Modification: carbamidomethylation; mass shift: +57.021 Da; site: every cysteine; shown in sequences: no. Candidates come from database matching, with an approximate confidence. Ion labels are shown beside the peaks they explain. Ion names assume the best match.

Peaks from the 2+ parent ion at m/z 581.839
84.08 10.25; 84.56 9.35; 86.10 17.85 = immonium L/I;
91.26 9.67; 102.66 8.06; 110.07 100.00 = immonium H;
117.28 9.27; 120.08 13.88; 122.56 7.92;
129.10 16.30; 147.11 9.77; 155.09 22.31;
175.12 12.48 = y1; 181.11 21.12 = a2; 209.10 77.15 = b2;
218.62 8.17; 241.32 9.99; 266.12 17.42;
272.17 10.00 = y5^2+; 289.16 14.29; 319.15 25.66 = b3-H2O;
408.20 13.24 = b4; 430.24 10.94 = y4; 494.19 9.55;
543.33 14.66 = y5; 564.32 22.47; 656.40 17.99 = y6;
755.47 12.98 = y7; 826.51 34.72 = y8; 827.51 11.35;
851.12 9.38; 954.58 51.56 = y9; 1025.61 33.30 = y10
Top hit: HAQAVILAPSR
Chance of being right: 0.99
Other possibilities: nothing close
Calculated monoisotopic mass: 1161.6618 Da; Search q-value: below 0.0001; Organism: Bacillus atrophaeus; Measured neutral mass: 1161.663 Da; Order taken from the database: A8-S10

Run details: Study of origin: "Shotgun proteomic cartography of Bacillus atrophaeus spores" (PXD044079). Sampled organism(s): Bacillus atrophaeus ATCC 9372. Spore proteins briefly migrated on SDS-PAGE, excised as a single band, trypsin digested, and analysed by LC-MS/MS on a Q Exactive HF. Sample conditions: strain: ATCC 9372; material: spores; extract: SDS-PAGE single band, trypsin digest. Protease: trypsin. For these measurements the instrument was Q Exactive HF.